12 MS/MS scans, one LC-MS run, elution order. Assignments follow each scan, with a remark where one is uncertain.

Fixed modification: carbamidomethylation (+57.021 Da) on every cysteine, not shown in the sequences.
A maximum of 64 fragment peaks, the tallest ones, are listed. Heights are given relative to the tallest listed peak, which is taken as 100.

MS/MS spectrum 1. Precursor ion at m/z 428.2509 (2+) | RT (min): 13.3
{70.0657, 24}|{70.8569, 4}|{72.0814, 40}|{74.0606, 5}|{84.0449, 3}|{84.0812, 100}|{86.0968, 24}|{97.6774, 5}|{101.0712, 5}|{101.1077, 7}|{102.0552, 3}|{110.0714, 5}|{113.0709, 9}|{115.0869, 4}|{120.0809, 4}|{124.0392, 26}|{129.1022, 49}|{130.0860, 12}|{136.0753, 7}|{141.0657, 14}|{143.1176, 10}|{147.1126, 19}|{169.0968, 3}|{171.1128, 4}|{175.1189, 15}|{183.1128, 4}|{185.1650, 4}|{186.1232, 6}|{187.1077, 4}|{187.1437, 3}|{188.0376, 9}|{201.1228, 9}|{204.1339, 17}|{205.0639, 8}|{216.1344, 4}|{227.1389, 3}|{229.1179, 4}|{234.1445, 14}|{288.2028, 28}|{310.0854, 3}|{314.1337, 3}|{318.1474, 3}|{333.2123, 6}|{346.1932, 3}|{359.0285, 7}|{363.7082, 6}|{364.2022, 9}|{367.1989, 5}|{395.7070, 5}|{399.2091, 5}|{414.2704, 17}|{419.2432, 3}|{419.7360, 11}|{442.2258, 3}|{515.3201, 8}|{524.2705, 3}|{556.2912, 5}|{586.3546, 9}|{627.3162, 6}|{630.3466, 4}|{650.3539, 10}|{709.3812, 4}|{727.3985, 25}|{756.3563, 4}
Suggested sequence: unknown

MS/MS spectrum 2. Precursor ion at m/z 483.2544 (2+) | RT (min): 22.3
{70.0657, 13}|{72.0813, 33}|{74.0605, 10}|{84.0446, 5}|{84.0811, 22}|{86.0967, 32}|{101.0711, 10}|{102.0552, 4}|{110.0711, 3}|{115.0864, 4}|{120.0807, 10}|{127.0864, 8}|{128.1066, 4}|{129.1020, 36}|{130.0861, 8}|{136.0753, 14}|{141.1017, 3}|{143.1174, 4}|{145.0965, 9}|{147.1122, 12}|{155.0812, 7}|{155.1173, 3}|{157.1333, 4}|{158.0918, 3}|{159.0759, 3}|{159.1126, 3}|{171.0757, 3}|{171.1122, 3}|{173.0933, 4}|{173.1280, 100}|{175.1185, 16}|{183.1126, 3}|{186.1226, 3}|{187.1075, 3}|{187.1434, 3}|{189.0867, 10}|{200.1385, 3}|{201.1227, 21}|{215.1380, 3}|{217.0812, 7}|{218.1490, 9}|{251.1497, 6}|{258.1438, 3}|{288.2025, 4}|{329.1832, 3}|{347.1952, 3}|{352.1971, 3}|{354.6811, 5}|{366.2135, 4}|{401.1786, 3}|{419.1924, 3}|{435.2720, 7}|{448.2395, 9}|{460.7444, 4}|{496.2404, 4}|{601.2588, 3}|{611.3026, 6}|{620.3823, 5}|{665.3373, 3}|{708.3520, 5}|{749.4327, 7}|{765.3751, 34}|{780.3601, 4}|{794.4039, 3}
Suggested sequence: no peptide assigned

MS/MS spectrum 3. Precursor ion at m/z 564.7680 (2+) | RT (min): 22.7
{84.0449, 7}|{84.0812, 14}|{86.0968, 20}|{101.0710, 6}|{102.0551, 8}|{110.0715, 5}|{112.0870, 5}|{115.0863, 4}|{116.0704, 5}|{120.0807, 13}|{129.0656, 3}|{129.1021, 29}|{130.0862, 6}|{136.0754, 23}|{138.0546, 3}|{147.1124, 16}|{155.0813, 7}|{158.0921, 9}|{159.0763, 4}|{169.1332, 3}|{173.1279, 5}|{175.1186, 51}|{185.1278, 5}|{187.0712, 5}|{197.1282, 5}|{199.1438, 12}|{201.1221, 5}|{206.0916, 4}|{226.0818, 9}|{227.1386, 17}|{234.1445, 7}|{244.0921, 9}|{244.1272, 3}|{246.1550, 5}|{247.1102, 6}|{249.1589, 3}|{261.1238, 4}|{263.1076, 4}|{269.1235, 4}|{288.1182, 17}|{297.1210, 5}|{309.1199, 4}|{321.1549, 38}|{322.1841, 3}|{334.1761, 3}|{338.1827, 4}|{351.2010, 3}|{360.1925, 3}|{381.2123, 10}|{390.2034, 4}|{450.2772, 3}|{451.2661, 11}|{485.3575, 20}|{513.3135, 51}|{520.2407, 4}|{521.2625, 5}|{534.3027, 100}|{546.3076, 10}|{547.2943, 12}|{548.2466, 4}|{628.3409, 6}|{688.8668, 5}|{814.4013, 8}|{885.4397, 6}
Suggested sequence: ENAGEDPGLAR
Conf.: fairly high
Monoisotopic mass: 1127.5207 Da
Species: Homo sapiens
Fragment annotation: 513.3135: y5, 175.1186: y1, 86.0968: imm L/I, 226.0818: b2-18, 158.0921: y1-17, 244.0921: b2, 814.4013: y8, 102.0551: a1, 84.0449: imm E-18, 628.3409: y6, 885.4397: y9, 246.1550: y2, 297.1210: b3-18, 112.0870: imm R-17

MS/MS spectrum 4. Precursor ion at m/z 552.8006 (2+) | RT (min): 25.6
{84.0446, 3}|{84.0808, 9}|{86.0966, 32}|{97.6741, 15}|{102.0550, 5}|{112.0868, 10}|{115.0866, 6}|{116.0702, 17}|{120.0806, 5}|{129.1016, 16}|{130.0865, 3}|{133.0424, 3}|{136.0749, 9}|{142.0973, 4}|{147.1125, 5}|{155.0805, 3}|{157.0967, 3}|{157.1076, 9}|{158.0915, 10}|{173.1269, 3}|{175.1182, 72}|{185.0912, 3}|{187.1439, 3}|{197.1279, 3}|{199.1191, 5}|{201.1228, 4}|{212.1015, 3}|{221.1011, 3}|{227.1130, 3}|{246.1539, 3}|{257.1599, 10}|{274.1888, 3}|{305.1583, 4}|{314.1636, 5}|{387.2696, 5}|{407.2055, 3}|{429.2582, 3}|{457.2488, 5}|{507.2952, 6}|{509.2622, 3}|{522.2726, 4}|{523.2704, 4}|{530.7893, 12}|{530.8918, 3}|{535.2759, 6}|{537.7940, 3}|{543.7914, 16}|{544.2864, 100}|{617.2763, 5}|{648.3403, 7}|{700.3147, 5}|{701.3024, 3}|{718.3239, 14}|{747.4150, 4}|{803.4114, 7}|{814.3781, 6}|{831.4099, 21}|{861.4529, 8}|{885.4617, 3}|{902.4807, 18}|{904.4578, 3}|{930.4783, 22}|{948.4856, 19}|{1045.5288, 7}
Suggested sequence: RSNVCTLVR
Conf.: high
Monoisotopic mass: 1103.5870 Da
Species: Homo sapiens
Fragment annotation: 544.2864: parent-17(2+), 175.1182: y1, 86.0966: imm L/I, 930.4783: b8, 831.4099: b7, 948.4856: y8, 902.4807: a8, 543.7914: parent-18(2+), 718.3239: b6, 257.1599: y2-17, 112.0868: imm R-17, 158.0915: y1-17, 157.1076: y1-18, 861.4529: y7, 648.3403: y5, 803.4114: a7, 814.3781: b7-17, 700.3147: b6-18, 387.2696: y3, 617.2763: b5, 457.2488: b4, 747.4150: y6, 701.3024: b6-17, 407.2055: b7-18(2+), 133.0424: imm C(cam), 227.1130: b2-17, 274.1888: y2

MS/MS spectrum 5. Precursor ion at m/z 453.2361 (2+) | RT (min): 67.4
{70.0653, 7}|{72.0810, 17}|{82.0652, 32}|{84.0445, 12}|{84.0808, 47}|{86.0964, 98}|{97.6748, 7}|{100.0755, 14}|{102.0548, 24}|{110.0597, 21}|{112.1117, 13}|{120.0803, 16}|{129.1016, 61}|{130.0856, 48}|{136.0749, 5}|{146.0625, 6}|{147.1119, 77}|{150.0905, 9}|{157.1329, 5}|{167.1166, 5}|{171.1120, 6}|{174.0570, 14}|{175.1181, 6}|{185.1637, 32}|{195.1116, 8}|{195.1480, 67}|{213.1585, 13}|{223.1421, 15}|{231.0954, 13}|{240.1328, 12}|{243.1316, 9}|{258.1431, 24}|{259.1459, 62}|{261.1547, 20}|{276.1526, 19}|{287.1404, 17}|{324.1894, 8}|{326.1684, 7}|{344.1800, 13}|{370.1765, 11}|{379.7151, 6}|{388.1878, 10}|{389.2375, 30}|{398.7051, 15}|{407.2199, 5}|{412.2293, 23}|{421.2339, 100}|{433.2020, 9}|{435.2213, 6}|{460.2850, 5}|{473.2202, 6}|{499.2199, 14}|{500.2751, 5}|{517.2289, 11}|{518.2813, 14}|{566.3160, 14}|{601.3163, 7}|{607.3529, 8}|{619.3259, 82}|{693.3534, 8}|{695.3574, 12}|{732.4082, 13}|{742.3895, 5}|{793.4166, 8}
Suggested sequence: (ac)-MLTELEK
Conf.: high
Monoisotopic mass: 904.4576 Da
Species: Homo sapiens
Fragment annotation: 86.0964: imm L/I, 619.3259: y5, 147.1119: y1, 259.1459: a2, 129.1016: y1-18, 130.0856: y1-17, 84.0808: imm K-17, 389.2375: y3, 102.0548: imm E, 258.1431: y2-18, 276.1526: y2, 287.1404: b2, 518.2813: y4, 499.2199: b4-18, 174.0570: b1, 344.1800: int(LTE), 732.4082: y6, 231.0954: int(TE), 84.0445: imm E-18, 517.2289: b4, 370.1765: b3-18, 388.1878: b3, 243.1316: int(EL), 601.3163: y5-18, 326.1684: int(LTE-18), 146.0625: a1, 473.2202: int(TELE)

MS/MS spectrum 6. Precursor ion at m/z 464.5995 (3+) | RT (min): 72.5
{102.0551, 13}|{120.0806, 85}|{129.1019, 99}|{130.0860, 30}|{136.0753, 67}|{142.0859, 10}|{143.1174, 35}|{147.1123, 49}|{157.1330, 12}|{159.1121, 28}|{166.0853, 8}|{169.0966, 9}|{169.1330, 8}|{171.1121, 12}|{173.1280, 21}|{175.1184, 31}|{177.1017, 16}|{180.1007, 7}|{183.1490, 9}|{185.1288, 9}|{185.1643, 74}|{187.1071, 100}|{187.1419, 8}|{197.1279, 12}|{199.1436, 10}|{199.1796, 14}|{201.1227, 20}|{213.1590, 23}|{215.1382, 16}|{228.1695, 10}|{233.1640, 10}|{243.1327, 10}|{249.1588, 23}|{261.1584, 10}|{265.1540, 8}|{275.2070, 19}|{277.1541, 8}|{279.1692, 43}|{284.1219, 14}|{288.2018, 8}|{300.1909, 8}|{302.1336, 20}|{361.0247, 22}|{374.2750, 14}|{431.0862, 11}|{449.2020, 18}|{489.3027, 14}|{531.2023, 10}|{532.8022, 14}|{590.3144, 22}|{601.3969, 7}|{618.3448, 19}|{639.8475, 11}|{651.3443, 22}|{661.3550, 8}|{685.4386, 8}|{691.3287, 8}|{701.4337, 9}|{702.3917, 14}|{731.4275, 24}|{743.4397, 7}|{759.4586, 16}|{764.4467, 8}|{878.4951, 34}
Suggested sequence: unknown

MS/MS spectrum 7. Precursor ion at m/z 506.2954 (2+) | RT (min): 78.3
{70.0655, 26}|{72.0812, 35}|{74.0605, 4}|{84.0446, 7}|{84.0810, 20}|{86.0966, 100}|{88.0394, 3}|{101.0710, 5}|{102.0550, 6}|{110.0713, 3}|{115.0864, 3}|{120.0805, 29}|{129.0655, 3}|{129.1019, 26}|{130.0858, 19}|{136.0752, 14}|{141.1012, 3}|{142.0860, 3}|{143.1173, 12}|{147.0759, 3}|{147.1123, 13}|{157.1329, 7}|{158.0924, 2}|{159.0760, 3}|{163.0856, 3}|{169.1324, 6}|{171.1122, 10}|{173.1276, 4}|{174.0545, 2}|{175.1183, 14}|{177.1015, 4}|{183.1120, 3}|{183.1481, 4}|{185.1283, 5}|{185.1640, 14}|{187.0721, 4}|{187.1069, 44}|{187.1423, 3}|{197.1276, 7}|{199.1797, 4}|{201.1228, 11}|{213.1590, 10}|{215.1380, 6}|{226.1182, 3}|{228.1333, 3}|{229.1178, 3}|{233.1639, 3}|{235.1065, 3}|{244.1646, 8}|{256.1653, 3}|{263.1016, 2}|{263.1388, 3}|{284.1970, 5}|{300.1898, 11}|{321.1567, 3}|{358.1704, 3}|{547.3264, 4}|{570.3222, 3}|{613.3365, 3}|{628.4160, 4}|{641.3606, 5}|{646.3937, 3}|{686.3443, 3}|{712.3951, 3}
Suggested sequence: no peptide assigned

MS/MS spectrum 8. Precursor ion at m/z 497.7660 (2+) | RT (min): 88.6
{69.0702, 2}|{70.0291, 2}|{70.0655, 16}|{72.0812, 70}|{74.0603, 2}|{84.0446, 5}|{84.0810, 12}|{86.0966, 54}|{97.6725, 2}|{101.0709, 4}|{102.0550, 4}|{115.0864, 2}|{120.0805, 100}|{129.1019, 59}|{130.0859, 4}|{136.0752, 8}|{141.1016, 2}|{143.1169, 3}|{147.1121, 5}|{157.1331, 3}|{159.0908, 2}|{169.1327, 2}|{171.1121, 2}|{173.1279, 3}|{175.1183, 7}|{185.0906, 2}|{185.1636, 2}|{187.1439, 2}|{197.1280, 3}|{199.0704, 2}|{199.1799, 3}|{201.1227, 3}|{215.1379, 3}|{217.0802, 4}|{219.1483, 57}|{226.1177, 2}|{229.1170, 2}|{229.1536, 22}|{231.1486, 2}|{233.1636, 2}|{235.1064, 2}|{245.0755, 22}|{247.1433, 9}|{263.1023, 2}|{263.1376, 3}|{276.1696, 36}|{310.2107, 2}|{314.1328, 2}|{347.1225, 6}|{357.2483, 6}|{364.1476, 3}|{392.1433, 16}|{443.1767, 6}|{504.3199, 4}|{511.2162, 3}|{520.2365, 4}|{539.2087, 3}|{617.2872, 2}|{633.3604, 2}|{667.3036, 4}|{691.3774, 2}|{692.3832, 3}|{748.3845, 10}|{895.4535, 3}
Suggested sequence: none found

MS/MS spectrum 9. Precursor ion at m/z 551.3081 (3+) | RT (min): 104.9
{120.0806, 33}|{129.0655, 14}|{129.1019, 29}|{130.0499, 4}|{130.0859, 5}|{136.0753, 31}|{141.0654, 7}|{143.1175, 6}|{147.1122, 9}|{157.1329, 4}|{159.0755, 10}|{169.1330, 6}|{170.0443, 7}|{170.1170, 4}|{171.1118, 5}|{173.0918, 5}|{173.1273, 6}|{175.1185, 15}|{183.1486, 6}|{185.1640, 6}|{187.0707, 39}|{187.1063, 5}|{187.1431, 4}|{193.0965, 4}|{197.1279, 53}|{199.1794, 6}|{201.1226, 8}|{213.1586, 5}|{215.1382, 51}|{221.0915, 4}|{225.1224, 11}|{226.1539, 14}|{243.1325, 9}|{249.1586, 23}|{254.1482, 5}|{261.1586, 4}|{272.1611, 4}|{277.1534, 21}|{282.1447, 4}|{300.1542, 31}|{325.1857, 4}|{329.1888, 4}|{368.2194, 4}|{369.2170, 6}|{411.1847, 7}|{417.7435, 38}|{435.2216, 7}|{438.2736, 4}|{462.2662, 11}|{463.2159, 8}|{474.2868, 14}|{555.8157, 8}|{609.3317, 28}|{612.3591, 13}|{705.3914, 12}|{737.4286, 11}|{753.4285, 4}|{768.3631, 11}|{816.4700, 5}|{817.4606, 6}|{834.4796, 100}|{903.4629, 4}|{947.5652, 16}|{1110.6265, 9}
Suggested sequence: EIGELYLPKFSISR
Conf.: high
Monoisotopic mass: 1650.8981 Da
Species: Homo sapiens
Fragment annotation: 834.4796: y7, 215.1382: a2, 187.0707: int(GE), 417.7435: y7(2+), 120.0806: imm F, 300.1542: b3, 136.0753: imm Y, 609.3317: y5, 249.1586: int(LY-28), 277.1534: int(LY), 947.5652: y8, 175.1185: y1, 226.1539: int(PK), 474.2868: y8(2+), 612.3591: y10(2+), 705.3914: y12(2+), 225.1224: b2-18, 737.4286: y6, 462.2662: y4, 159.0755: int(GE-28), 243.1325: b2, 1110.6265: y9, 201.1226: int(SI), 555.8157: y9(2+), 463.2159: int(GELY), 435.2216: int(FSIS), 411.1847: b4-18, 369.2170: y6(2+), 143.1175: int(IG-28), 173.1273: int(SI-28), 817.4606: y7-17, 816.4700: y7-18, 171.1118: int(IG), 282.1447: b3-18, 272.1611: a3

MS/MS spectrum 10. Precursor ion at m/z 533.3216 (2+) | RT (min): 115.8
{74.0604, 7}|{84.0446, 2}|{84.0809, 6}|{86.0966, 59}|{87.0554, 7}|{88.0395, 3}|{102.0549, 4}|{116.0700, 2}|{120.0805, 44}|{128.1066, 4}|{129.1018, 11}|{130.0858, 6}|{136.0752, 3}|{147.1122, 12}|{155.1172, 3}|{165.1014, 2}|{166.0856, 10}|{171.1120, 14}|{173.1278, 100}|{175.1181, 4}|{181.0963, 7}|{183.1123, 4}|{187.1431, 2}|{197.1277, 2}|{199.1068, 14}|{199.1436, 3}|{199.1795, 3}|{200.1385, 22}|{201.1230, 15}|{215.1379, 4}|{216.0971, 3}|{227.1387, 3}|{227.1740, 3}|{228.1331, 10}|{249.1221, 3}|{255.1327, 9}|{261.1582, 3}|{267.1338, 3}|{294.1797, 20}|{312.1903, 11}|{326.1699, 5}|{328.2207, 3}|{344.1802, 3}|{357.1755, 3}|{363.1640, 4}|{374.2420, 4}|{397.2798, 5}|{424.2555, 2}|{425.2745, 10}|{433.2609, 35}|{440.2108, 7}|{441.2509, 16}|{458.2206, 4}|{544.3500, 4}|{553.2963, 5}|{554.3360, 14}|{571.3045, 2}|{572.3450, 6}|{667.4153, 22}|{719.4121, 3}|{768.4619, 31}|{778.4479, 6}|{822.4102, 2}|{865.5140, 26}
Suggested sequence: not identified

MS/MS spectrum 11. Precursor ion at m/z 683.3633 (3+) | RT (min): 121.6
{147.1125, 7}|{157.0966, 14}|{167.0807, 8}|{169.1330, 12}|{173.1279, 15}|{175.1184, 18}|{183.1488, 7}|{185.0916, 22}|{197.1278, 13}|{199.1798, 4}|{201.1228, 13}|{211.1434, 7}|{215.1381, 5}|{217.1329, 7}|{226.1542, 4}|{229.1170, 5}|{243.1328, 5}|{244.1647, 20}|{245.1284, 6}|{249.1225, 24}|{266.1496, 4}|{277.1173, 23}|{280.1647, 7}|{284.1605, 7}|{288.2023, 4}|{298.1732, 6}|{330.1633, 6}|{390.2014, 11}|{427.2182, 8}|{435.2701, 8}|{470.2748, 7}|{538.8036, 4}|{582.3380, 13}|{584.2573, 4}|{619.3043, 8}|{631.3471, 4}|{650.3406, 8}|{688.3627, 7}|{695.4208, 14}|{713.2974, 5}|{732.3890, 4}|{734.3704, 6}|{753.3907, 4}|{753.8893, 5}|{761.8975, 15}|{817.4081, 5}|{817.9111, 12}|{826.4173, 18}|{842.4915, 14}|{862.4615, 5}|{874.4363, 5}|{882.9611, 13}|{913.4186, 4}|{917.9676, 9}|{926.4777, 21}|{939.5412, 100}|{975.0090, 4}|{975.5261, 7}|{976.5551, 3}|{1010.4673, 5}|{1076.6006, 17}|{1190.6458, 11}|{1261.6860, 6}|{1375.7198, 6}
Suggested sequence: VPSIEFNANHPFLFFIR
Conf.: high
Monoisotopic mass: 2047.0680 Da
Species: Homo sapiens
Fragment annotation: 939.5412: y7, 249.1225: int(EF-28), 277.1173: int(EF), 185.0916: int(PS), 926.4777: y15(2+), 175.1184: y1, 826.4173: y13(2+), 1076.6006: y8, 173.1279: int(SI-28), 761.8975: y12(2+), 842.4915: y6, 157.0966: int(PS-28), 695.4208: y5, 882.9611: y14(2+), 201.1228: int(SI), 582.3380: y4, 197.1278: b2, 817.9111: y13-17(2+), 169.1330: a2, 390.2014: int(IEF), 1190.6458: y9, 917.9676: y15-17(2+), 650.3406: y16(3+), 435.2701: y3, 427.2182: int(PSIE), 167.0807: int(PS-18), 688.3627: y11(2+), 280.1647: int(PSI-18), 284.1605: b3, 217.1329: int(PF-28), 470.2748: y7(2+), 245.1284: int(PF), 298.1732: int(PSI), 1261.6860: y10, 1375.7198: y11, 330.1633: int(SIE), 243.1328: int(IE), 817.4081: y13-18(2+), 753.8893: y12-17(2+) 13C, 215.1381: int(IE-28), 753.3907: y12-17(2+), 266.1496: b3-18, 975.0090: y16(2+), 538.8036: y8(2+), 288.2023: y2, 631.3471: y10(2+)

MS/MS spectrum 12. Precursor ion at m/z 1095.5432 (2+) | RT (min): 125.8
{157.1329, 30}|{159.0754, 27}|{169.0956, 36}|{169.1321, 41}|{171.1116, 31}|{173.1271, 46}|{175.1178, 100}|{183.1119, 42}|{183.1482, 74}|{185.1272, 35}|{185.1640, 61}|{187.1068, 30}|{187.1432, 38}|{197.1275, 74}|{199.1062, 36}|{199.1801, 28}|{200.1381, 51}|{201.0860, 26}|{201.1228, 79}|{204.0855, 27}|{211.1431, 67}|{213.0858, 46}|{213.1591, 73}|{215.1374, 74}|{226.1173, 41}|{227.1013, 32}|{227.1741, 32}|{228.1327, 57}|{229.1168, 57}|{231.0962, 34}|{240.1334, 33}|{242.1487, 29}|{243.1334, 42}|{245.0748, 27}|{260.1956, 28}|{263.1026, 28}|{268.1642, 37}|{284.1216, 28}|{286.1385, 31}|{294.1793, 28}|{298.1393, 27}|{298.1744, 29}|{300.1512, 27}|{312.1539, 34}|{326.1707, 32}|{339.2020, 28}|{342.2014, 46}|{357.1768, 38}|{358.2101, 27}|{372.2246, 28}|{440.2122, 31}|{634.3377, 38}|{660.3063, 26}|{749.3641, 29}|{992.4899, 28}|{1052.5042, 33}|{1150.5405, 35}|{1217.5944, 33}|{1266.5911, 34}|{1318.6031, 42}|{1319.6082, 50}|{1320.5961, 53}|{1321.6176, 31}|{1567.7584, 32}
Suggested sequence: unassigned

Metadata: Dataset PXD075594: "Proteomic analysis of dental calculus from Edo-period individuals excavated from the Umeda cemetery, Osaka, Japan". The biological material was derived from Homo sapiens. Palaeoproteomic analysis of dental calculus from premodern commoners buried in an urban cemetery, used to identify dietary proteins and assess the accessibility of food items. Calculus from each individual was extracted separately, and EDTA and pellet fractions were analysed by LC-MS/MS alongside bone collagen stable isotope analysis. Calculus (<10 mg) decalcified with EDTA (Tryps-IN protocol); EDTA supernatant and washed pellet fractions digested with trypsin and Lys-C, C18 StageTip cleanup; LC-MS/MS on Orbitrap Q Exactive Plus. The sample: material: dental calculus (archaeological). Digestion protease: trypsin. Data were collected with HCD fragmentation on Q Exactive Plus.